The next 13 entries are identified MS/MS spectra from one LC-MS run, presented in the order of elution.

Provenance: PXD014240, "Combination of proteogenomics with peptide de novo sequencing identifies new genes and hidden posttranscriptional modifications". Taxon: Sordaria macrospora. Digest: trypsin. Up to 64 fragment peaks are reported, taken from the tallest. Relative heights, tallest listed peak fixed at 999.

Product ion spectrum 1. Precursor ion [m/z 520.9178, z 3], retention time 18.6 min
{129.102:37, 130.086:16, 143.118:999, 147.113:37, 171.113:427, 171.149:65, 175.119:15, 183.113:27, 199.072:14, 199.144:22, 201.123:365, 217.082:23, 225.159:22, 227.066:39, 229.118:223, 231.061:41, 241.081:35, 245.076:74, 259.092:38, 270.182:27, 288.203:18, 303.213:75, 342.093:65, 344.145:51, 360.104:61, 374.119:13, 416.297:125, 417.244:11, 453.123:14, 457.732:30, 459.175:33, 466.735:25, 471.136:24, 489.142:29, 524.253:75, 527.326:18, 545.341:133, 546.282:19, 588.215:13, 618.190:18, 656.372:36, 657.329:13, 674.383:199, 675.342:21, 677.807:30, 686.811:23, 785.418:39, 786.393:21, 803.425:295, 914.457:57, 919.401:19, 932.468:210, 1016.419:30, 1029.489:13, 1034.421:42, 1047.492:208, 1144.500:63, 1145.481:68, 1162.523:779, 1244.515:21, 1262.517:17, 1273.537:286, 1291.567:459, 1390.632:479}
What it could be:
* AVVEDDEEEELRK | 0.99
What each peak is:
y1-H2O: 129.10
y1-NH3: 130.09
a2: 143.12
y1: 147.11
b2: 171.11
int. VV-CO: 171.15
int. VV: 199.14
int. VE-CO: 201.12
int. ED-CO: 217.08
int. ED-H2O: 227.07
int. VE: 229.12
int. DD: 231.06
int. EE-H2O: 241.08
int. ED: 245.08
int. EE: 259.09
b3: 270.18
y2: 303.21
int. EDD-H2O: 342.09
int. VED: 344.15
int. EDD: 360.10
int. DEE: 374.12
y3: 416.30
y7-H2O 2+: 457.73
int. VEDD: 459.18
y7 2+: 466.74
int. EDDE: 489.14
y8 2+: 524.25
y4-H2O: 527.33
y4: 545.34
y5-H2O: 656.37
y5: 674.38
y11-H2O 2+: 686.81
y6-H2O: 785.42
y6-NH3: 786.39
y6: 803.43
y7-H2O: 914.46
y7: 932.47
y8-H2O: 1029.49
y8: 1047.49
y9: 1162.52
y10: 1291.57
y11: 1390.63

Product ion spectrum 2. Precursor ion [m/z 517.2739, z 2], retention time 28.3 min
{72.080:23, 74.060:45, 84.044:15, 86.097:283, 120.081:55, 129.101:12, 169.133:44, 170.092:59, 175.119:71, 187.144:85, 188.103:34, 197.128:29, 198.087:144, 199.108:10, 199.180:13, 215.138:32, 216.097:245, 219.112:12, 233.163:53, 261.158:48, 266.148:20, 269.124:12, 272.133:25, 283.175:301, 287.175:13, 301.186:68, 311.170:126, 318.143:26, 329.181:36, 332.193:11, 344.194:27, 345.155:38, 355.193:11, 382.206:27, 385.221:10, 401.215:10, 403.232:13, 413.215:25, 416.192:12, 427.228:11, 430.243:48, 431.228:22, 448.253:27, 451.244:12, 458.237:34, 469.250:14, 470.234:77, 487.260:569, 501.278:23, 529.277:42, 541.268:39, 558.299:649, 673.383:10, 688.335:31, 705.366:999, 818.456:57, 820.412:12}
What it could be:
* GGTLFAPTNR | 0.99
What each peak is:
imm T: 74.06
imm L/I: 86.10
imm F: 120.08
y1: 175.12
int. TL-CO: 187.14
a3: 188.10
int. TL-H2O: 197.13
b3-H2O: 198.09
int. PT: 199.11
int. TL: 215.14
b3: 216.10
int. FA: 219.11
int. LF-CO: 233.16
int. LF: 261.16
y2-NH3: 272.13
a4: 301.19
b4-H2O: 311.17
b4: 329.18
y7-NH3 2+: 401.22
y8-H2O 2+: 451.24
b5-H2O: 458.24
y4-H2O: 469.25
y4-NH3: 470.23
y4: 487.26
b6-H2O: 529.28
y5-NH3: 541.27
y5: 558.30
y6-NH3: 688.34
y6: 705.37
y7: 818.46

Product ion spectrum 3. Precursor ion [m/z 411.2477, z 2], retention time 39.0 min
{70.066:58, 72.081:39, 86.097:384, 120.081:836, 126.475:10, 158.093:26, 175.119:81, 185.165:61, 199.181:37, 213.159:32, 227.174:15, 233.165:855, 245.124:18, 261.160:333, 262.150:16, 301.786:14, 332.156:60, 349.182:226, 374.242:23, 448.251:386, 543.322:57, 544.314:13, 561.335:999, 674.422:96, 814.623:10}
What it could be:
* FLLVSSR | 0.99
What each peak is:
imm V: 72.08
imm L/I: 86.10
imm F: 120.08
y1-NH3: 158.09
y1: 175.12
int. LV-CO: 185.17
int. LL-CO: 199.18
int. LV: 213.16
int. LL: 227.17
a2: 233.17
y2-NH3: 245.12
b2: 261.16
y2: 262.15
y3-NH3: 332.16
y3: 349.18
b3: 374.24
y4: 448.25
y5-H2O: 543.32
y5-NH3: 544.31
y5: 561.34
y6: 674.42

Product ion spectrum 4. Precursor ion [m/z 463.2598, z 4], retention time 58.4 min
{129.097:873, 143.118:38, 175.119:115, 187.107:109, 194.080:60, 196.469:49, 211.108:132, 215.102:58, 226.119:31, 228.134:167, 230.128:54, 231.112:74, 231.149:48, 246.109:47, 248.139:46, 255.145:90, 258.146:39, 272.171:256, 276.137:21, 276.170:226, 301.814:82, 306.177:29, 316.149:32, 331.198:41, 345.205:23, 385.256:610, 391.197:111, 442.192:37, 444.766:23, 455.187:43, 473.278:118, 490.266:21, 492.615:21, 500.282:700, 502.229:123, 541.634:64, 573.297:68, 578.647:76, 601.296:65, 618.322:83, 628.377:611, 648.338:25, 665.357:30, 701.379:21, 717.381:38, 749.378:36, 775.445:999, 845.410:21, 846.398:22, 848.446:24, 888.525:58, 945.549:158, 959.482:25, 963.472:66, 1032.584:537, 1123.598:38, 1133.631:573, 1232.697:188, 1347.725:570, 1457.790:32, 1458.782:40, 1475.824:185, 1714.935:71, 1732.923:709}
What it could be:
* VQFKDVTSGIFKDIPR | 0.99
What each peak is:
y1: 175.12
int. DV-CO: 187.11
b2-NH3: 211.11
int. DV: 215.10
b2: 228.13
int. TSG: 246.11
y2-NH3: 255.15
int. SGI: 258.15
y2: 272.17
int. FK: 276.17
y5-NH3 2+: 306.18
int. DVT: 316.15
y3: 385.26
int. FKD: 391.20
y7 2+: 444.77
y8 2+: 473.28
int. FKDV: 490.27
y13 3+: 492.62
y4: 500.28
y14 3+: 541.63
b5-NH3: 601.30
b5: 618.32
y5: 628.38
y12-H2O 2+: 665.36
y6: 775.45
y7: 888.53
y8: 945.55
y9: 1032.58
y10: 1133.63
y11: 1232.70
y12: 1347.73
y13-NH3: 1458.78
y13: 1475.82
y15-H2O: 1732.92

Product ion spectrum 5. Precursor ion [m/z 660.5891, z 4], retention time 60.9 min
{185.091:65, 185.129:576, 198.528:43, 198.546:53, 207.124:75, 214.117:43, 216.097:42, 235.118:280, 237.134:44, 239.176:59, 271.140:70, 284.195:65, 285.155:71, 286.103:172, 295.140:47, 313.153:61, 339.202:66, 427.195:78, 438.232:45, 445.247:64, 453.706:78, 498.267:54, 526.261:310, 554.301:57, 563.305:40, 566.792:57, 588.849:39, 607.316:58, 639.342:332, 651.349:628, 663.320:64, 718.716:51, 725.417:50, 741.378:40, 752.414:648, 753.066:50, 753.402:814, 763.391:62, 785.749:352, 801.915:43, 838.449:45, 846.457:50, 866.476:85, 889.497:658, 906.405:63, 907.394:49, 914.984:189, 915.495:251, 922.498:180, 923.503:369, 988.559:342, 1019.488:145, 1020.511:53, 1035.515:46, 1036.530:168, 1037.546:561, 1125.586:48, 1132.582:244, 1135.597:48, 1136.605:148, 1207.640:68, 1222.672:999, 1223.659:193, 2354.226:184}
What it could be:
* (+42.01)-AGDPSQNVHQDLLPHVHLLSTYR | 0.90
What each peak is:
b3: 286.10
int. PSQ-H2O: 295.14
int. PSQ: 313.15
int. PSQN: 427.20
y7 2+: 445.25
y4: 526.26
y9-H2O 2+: 554.30
y9 2+: 563.31
y5: 639.34
int. PSQNVH: 663.32
y19 3+: 753.07
y14 2+: 846.46
y7: 889.50
y15 2+: 914.98
y8: 988.56
y10: 1222.67
y20: 2354.23

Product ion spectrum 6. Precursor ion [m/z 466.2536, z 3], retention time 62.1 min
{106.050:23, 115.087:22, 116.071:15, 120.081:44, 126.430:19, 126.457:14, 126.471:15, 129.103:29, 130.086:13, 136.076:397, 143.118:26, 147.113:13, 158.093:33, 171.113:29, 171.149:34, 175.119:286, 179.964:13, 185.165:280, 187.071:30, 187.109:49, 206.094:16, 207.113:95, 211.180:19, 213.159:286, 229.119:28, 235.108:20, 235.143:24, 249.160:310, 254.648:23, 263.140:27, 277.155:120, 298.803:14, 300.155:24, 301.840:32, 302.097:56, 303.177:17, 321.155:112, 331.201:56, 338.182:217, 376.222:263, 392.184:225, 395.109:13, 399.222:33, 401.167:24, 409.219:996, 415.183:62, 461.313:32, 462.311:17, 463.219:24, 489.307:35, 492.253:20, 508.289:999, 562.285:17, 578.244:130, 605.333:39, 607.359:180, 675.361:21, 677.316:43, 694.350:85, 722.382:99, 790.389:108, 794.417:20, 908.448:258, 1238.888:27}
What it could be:
* IVYIDADVVAYR | 0.99
What each peak is:
imm Y: 136.08
int. VA-CO: 143.12
y1-NH3: 158.09
int. VA: 171.11
y1: 175.12
a2: 185.17
int. DA: 187.07
int. AY-CO: 207.11
b2: 213.16
int. ID: 229.12
int. AY: 235.11
int. VY-CO: 235.14
int. YI-CO: 249.16
y4 2+: 254.65
int. VY: 263.14
int. YI: 277.16
int. IDA: 300.16
int. DAD: 302.10
y2-NH3: 321.16
y2: 338.18
b3: 376.22
int. YID: 392.18
int. DADV: 401.17
y3: 409.22
int. IDAD: 415.18
a4: 461.31
int. YIDA: 463.22
b4: 489.31
y4: 508.29
y5: 607.36
y6: 722.38
b7: 790.39
y8: 908.45

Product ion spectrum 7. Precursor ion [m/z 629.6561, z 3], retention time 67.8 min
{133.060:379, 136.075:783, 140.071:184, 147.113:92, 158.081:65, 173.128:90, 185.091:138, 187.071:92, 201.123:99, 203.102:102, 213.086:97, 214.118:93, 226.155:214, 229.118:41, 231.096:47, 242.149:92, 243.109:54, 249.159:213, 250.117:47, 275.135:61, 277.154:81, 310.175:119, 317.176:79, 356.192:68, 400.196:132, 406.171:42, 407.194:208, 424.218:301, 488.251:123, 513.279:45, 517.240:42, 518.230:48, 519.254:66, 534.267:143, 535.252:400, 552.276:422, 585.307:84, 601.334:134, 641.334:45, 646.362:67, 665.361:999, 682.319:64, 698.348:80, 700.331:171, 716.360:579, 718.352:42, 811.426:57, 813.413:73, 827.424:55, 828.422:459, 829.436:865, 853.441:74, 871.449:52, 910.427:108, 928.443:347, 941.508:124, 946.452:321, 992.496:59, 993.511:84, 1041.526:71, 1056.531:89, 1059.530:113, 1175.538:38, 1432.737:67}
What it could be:
* ETPKFDLDLYIQNYK | 0.99
What each peak is:
imm Y: 136.08
y1: 147.11
int. DL-CO: 201.12
a2: 203.10
b2-H2O: 213.09
int. PK: 226.16
int. DL: 229.12
b2: 231.10
int. IQ: 242.15
int. QN: 243.11
int. LY-CO: 249.16
int. LY: 277.15
y2: 310.18
int. IQN: 356.19
int. QNY: 406.17
y3-NH3: 407.19
y3: 424.22
int. PKFD: 488.25
int. YIQN: 519.25
y4-H2O: 534.27
y4-NH3: 535.25
y4: 552.28
y9 2+: 585.31
int. PKFDL: 601.33
y5: 665.36
b6-H2O: 700.33
y11 2+: 716.36
b7-H2O: 813.41
y6: 828.42
b8-H2O: 928.44
y7: 941.51
b8: 946.45
b9-H2O: 1041.53
y8: 1056.53
b9: 1059.53

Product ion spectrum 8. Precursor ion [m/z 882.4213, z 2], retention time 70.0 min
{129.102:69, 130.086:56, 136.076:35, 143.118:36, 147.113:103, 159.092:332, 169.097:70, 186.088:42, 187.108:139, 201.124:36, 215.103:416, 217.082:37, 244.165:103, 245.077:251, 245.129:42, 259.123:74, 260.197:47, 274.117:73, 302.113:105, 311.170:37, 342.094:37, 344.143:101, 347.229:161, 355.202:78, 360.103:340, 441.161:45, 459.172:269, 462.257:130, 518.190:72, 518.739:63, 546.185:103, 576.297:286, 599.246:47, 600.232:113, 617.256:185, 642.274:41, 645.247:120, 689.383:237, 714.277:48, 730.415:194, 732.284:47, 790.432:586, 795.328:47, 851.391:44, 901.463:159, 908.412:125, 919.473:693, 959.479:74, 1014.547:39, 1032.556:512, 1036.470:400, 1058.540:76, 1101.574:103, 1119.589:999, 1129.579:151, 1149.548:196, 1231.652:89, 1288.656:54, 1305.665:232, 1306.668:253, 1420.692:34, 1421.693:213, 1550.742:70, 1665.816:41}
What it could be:
* VDEDWSLETLNDSIK | 0.99
What each peak is:
y1-H2O: 129.10
y1-NH3: 130.09
y1: 147.11
imm W: 159.09
a2: 187.11
int. SL: 201.12
b2: 215.10
int. DE-CO: 217.08
int. DE: 245.08
y2: 260.20
int. WS: 274.12
int. DW: 302.11
int. DED-H2O: 342.09
b3: 344.14
y3: 347.23
int. DED: 360.10
b4-H2O: 441.16
b4: 459.17
y4: 462.26
int. EDWS: 518.19
int. DEDW: 546.19
y5: 576.30
a5: 617.26
b5: 645.25
y6: 689.38
b6-H2O: 714.28
b6: 732.28
y7: 790.43
y8-H2O: 901.46
y8: 919.47
y9-H2O: 1014.55
y9: 1032.56
y10-H2O: 1101.57
y10: 1119.59
y11: 1305.67
y11 iso1: 1306.67
y12: 1420.69

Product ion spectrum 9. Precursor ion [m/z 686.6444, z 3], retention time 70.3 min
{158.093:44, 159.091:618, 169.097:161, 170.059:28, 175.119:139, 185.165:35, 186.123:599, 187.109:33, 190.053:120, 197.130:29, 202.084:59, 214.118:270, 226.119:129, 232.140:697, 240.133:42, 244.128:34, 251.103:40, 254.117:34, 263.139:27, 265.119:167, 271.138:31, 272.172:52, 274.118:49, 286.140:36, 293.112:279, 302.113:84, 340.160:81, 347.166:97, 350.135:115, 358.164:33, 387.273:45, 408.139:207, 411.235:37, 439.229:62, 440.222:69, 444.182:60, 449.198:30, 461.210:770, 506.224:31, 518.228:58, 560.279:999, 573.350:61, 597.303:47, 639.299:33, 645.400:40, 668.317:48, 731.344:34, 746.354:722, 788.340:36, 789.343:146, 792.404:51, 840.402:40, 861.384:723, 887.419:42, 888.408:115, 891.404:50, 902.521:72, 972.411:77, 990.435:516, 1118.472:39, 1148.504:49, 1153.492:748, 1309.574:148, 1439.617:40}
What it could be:
* NVGSVYEGVYEDWVNDGR | 0.99
What each peak is:
y1-NH3: 158.09
imm W: 159.09
int. SV-H2O: 169.10
y1: 175.12
a2: 186.12
int. SV: 187.11
b2: 214.12
int. VGS-H2O: 226.12
y2: 232.14
int. VGS: 244.13
b3-NH3: 254.12
int. VY: 263.14
int. YE-CO: 265.12
b3: 271.14
int. DW-CO: 274.12
int. EGV: 286.14
int. YE: 293.11
int. DW: 302.11
b4-H2O: 340.16
y3: 347.17
int. YEG: 350.14
int. YED: 408.14
b5-H2O: 439.23
y4-NH3: 444.18
y4: 461.21
y5: 560.28
b7-H2O: 731.34
y6: 746.35
b8-NH3: 789.34
y7: 861.38
b9-H2O: 887.42
b9-NH3: 888.41
y8-H2O: 972.41
y8: 990.44
y9: 1153.49
y11: 1309.57

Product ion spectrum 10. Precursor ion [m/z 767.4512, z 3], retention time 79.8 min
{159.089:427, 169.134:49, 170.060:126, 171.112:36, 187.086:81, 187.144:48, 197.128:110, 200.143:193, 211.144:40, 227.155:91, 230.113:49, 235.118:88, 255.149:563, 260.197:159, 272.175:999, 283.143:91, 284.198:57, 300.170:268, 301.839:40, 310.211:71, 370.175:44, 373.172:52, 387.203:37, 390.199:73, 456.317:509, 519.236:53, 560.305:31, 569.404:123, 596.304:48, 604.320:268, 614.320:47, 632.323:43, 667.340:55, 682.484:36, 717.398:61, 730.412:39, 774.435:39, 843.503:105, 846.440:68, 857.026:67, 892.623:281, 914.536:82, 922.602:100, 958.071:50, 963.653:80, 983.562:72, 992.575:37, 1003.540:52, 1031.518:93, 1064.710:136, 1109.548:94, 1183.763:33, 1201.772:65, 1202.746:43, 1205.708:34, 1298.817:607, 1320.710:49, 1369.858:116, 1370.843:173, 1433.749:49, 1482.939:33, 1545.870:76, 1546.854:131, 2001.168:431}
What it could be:
* WLSTTTQIAPHTAPIILPVLK | 0.99
What each peak is:
imm W: 159.09
int. PV-CO: 169.13
int. PV: 197.13
int. PI: 211.14
int. TQ: 230.11
int. PH: 235.12
y2: 260.20
a2: 272.18
b2: 300.17
int. LPV: 310.21
b3: 387.20
y4: 456.32
y5: 569.40
y6: 682.48
y8: 892.62
y9: 963.65
y19-NH3 2+: 992.58
y10: 1064.71
y11-H2O: 1183.76
y11: 1201.77
y12: 1298.82
y13: 1369.86
y14: 1482.94
y19: 2001.17

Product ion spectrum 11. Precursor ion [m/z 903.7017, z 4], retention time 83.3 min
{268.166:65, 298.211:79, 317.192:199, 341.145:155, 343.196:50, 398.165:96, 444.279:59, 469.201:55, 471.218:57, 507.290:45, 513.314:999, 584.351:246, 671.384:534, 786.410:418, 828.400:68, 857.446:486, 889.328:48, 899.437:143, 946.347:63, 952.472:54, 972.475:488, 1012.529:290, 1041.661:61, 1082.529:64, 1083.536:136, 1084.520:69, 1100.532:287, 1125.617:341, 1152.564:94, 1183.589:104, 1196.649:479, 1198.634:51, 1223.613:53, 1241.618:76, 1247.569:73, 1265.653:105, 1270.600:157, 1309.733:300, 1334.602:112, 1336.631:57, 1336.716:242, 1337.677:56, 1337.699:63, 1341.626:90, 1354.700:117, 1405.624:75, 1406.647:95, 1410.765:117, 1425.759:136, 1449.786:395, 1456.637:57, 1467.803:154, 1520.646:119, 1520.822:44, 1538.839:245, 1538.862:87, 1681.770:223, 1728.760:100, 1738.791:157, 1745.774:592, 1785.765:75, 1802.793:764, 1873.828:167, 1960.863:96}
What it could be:
* AILGDGEDKLLALTGAISAGPGADASM(+15.99)QDADSAPVAAR | 0.99
What each peak is:
int. APV: 268.17
b3: 298.21
y3: 317.19
int. PGAD: 341.15
int. ALTG: 343.20
y5: 513.31
y6: 584.35
y7: 671.38
y8: 786.41
y9: 857.45
b9: 899.44
y10: 972.48
b10: 1012.53
y11-H2O: 1082.53
y11: 1100.53
b11: 1125.62
b12: 1196.65
y12: 1247.57
y13-CH4SO: 1270.60
b13: 1309.73
y13: 1334.60
y14: 1405.62
b15-H2O: 1449.79
b15: 1467.80
b16-H2O: 1520.82
b16: 1538.84
y18-CH4SO: 1681.77
y18-NH3: 1728.76
y19-CH4SO: 1738.79
y18: 1745.77
y19-NH3: 1785.77
y19: 1802.79
y20: 1873.83
y21: 1960.86

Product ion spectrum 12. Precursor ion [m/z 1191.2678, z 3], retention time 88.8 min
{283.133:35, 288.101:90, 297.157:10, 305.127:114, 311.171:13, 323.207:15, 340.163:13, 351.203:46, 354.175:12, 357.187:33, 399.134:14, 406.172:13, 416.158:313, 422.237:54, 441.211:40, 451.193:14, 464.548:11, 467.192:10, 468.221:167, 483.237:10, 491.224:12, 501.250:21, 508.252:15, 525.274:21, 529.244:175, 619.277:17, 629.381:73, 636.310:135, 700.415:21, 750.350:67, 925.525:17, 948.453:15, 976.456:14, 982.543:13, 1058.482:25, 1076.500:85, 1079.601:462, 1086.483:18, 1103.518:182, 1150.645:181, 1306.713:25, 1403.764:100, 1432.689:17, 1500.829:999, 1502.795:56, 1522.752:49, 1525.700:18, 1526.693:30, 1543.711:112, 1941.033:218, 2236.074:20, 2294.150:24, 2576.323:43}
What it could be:
* (+42.01)-MNQIPGQGQPGQGPAQPNTQPPGVAPGPQAPLMIR | 0.90
What each peak is:
b2: 288.10
int. PAQ: 297.16
int. QPN: 340.16
int. PPGV: 351.20
int. QGPA: 354.18
b3-NH3: 399.13
b3: 416.16
int. PPGVA: 422.24
int. QPNT: 441.21
int. PGQGQ: 468.22
a4: 501.25
int. PAQPN: 508.25
b4: 529.24
y5: 629.38
y6: 700.42
y8: 925.53
y9: 982.54
b10-NH3: 1076.50
y10: 1079.60
y11: 1150.65
y13: 1306.71
y14: 1403.76
b14: 1432.69
y15: 1500.83
y19: 1941.03
y26: 2576.32

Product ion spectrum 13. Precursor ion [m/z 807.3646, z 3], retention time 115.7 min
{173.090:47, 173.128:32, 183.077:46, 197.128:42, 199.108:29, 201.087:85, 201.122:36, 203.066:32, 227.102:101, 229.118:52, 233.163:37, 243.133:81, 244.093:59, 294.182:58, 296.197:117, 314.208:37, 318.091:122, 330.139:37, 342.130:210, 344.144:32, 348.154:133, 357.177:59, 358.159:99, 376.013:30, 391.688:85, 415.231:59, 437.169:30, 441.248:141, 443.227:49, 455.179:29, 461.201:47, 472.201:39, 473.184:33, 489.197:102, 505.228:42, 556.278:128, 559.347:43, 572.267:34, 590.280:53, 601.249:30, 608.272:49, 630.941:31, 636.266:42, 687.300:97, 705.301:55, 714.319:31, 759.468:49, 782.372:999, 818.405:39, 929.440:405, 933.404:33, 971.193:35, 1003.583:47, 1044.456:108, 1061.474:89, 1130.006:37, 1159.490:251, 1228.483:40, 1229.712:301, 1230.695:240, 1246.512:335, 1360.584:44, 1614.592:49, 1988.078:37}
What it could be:
* EAFLEDLDQLSDDFPEDFFK | 0.99
What each peak is:
a2: 173.09
int. LS-CO: 173.13
b2-H2O: 183.08
int. PE-CO: 199.11
b2: 201.09
int. LS: 201.12
int. SD: 203.07
int. PE: 227.10
int. DL: 229.12
int. LE: 243.13
int. DQ: 244.09
y2: 294.18
int. SDD: 318.09
b3-H2O: 330.14
int. PED: 342.13
int. DLD: 344.14
b3: 348.15
int. LDQ: 357.18
int. LED: 358.16
y6 2+: 391.69
y3: 441.25
b4-H2O: 443.23
int. DLDQ: 472.20
int. EDLD: 473.18
int. DFPE: 489.20
int. FLED: 505.23
y4: 556.28
b5-H2O: 572.27
b5: 590.28
int. PEDFF: 636.27
b6-H2O: 687.30
b6: 705.30
y6: 782.37
b7: 818.41
y7: 929.44
b8: 933.40
y8: 1044.46
b9: 1061.47
y9: 1159.49
y10: 1246.51